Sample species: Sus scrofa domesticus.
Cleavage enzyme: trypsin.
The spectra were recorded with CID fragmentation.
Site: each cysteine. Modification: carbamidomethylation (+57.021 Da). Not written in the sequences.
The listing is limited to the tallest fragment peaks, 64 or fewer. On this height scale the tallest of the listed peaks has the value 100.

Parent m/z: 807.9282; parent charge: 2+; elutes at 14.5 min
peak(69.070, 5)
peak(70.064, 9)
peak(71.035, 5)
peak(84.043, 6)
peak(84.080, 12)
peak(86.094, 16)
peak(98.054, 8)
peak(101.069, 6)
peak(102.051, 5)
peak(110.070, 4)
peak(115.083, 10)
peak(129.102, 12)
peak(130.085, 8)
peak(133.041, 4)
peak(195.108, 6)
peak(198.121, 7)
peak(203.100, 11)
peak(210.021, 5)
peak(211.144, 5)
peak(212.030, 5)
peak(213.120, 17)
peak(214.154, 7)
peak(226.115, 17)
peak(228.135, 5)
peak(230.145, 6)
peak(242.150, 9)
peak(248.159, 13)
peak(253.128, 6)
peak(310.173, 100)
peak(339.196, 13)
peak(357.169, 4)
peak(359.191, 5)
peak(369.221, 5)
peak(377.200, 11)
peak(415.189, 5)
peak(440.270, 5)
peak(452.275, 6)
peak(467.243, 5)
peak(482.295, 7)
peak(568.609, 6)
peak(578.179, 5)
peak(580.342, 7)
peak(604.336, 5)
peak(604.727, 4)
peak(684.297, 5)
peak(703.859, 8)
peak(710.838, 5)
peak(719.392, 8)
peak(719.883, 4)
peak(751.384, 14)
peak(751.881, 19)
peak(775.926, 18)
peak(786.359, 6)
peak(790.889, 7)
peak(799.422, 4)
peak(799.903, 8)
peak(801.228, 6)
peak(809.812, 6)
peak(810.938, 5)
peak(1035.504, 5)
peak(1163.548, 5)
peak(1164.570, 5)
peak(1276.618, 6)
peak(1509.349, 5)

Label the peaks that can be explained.
y13^2+ iso1 = 751.881, precursor-64^2+ = 775.926, Imm-L/I = 86.094, y13^2+ = 751.384, y2 = 248.159, b3 = 339.196, Imm-K-17 = 84.080, y1-18 = 129.102, y3 = 377.200, Imm-P = 70.064, y1-17 = 130.085, b5 = 580.342, Imm-E-18 = 84.043, y2-18 = 230.145, Imm-Q = 101.069, y9 = 1035.504, y3-18 = 359.191, y10 = 1163.548, y5 = 604.336, b2 = 211.144, precursor-17^2+ = 799.422

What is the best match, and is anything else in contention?
IPQIQGNM[Oxidation]INLETK 99%

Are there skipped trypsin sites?
There are none.